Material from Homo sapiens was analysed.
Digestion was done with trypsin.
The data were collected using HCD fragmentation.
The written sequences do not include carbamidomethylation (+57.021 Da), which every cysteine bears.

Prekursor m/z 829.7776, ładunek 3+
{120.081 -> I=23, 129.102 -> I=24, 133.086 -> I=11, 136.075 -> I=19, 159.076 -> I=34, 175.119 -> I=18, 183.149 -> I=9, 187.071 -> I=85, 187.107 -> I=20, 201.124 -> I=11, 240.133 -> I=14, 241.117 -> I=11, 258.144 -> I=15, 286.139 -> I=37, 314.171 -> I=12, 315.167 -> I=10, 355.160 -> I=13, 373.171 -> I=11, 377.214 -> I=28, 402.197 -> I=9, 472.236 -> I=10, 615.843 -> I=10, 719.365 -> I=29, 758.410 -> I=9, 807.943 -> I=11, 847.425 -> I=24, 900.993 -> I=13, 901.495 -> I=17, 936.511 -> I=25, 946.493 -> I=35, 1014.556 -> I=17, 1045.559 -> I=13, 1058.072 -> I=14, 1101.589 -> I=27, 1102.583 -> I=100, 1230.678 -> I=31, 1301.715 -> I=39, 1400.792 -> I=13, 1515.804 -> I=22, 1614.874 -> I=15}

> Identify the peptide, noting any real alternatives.
DAVSSGVASVVDVAKGVVQGGLDTTR
Reliability: very strong

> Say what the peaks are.
1102.58 [y11+], 187.07 [b2+], 1301.72 [y13+], 286.14 [b3+], 946.49 [y9+], 159.08 [a2+], 1230.68 [y12+], 719.37 [y7+], 377.21 [y3+], 1101.59 [y23++], 936.51 [y19++], 847.43 [y8+], 1515.80 [y15+], 187.11 [int VS], 175.12 [y1+], 1014.56 [y21++], 901.50 [y18++ 13C], 1614.87 [y16+], 258.14 [a3+], 1058.07 [y22++], 900.99 [y18++], 355.16 [b4-H2O+], 1045.56 [y10+], 1400.79 [y14+], 314.17 [int VVD], 807.94 [y16++], 373.17 [b4+], 615.84 [y12++], 315.17 [int SGVA], 758.41 [y15++]